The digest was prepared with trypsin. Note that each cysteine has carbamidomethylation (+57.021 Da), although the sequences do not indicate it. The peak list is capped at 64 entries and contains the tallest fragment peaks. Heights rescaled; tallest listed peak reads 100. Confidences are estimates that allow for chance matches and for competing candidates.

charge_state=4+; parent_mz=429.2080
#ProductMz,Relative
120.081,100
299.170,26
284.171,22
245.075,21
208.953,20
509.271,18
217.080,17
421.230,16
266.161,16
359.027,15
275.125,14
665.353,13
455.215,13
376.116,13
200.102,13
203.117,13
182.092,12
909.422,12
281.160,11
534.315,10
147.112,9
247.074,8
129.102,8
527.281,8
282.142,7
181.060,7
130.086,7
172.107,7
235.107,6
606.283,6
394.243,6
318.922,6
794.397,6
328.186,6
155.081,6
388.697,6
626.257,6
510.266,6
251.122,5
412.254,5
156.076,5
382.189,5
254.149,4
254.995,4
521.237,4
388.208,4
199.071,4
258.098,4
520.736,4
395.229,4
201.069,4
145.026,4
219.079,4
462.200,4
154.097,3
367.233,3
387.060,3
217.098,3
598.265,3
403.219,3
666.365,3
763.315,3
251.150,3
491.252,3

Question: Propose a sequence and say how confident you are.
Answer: QAVLDFMDEMLHHK (firm, 99%)

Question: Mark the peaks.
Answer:
ion	m/z
y1+	147.112
y2+	284.171
y3+	421.230
y4+	534.315
y5+	665.353
y6+	794.397
y7+	909.422
y7++	455.215
y8++	520.736
b2+	200.102
b3+	299.170
b4+	412.254
b5+	527.281
y1-H2O+	129.102
y1-NH3+	130.086
y2-H2O+	266.161
y3-H2O+	403.219
y6-H2O++	388.697
b2-H2O+	182.092
b3-H2O+	281.160
b3-NH3+	282.142
b4-H2O+	394.243
b4-NH3+	395.229
b5-H2O+	509.271
a2+	172.107
int DE-CO	217.080
int MD-CO	219.079
int DE	245.075
int MD	247.074
int LH	251.150
int HH	275.125
int VLD	328.186
int MDE	376.116
int MLH	382.189
int LHH	388.208
immonium F	120.081
y8++ 13C	521.237

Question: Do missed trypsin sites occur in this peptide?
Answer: No missed cleavages.

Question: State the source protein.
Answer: Translocation protein SEC62 (AaeL_AAEL010538, Q16SP5, Aedes aegypti), residues 83 to 96; the same sequence is also encoded elsewhere (other genes: 2).